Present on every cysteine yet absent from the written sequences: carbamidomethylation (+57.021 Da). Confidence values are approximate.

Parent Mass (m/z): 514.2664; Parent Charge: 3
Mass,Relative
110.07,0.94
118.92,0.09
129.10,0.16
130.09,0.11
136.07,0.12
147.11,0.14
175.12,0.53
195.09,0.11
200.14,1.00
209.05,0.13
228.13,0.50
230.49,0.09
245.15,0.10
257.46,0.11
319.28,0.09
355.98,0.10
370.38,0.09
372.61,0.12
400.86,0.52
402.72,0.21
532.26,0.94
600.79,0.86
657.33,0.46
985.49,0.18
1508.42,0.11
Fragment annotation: [(175.12, "y1+ +R"), (245.15, "y4++ +SAR"), (402.72, "y7++ +SVE"), (532.26, "y10++ +GSD"), (600.79, "y11++ +H"), (400.86, "y11+++"), (657.33, "y12++ +I"), (228.13, "b2+ +NL"), (200.14, "a2+"), (195.09, "int. HG"), (110.07, "immonium H")]
Peptide matches:
1) NLIHGSDSVESARR	90%
Modifications: none
Elemental formula: C62H105N23O23
Calculated mass: 1539.7754 Da
Mass error: +1.3 ppm
Matched intensity: 79%
Bond coverage: 6 of 13
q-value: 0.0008
Protein match: Nucleoside diphosphate kinase 3 (NME3, Q13232)
Organism: Homo sapiens

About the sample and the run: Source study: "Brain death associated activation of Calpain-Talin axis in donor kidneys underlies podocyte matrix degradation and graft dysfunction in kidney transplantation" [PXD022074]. Species: Homo sapiens. Conditions of this sample: run type: fraction series; material: kidney cortex biopsy, pooled; fraction: gel slice 20. Peptides were produced with trypsin as the protease. The measurements were made on Q Exactive HF.